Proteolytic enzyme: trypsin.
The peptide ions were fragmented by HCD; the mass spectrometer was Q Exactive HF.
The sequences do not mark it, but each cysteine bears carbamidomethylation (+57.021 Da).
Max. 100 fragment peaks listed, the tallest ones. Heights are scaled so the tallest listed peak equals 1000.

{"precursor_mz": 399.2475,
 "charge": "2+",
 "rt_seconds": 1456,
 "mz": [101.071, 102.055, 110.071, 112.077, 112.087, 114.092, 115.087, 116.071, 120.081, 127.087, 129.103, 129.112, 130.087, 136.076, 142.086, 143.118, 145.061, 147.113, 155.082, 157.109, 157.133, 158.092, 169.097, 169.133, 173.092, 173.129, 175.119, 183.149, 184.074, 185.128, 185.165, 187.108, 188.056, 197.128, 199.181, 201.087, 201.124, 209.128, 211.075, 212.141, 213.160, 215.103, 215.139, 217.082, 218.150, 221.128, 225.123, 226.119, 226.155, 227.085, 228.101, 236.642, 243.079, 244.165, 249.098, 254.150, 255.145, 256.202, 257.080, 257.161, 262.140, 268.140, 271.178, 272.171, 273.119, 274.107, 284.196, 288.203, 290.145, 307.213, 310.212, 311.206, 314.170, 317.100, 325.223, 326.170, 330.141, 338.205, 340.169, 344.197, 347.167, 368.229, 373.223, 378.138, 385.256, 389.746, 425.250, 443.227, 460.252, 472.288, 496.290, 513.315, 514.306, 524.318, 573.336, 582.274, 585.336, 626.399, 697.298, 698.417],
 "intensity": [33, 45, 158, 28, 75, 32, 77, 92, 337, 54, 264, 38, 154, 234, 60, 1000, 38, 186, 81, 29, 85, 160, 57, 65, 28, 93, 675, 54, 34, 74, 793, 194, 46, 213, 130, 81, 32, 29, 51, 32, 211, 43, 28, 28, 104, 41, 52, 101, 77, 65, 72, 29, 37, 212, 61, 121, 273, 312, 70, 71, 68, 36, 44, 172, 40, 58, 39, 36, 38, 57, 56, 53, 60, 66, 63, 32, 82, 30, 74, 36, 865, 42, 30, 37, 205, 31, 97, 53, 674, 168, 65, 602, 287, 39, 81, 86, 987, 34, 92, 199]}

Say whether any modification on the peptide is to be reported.
No modification to report.

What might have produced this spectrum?
* VLAEIPR: firm

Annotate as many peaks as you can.
102.055 [imm E], 112.087 [imm R-NH3], 129.112 [imm R], 157.109 [y1-H2O], 158.092 [y1-NH3], 175.119 [y1], 185.165 [a2], 213.160 [b2], 255.145 [y2-NH3], 256.202 [a3], 272.171 [y2], 284.196 [b3], 314.170 [internal-LAE], 368.229 [y3-NH3], 385.256 [y3], 496.290 [y4-H2O], 585.336 [y5], 698.417 [y6]

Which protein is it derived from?
Pappalysin-2 (PAPPA2, Q9BXP8), residues 278 to 284 (not unique: other genes encoding it, 2).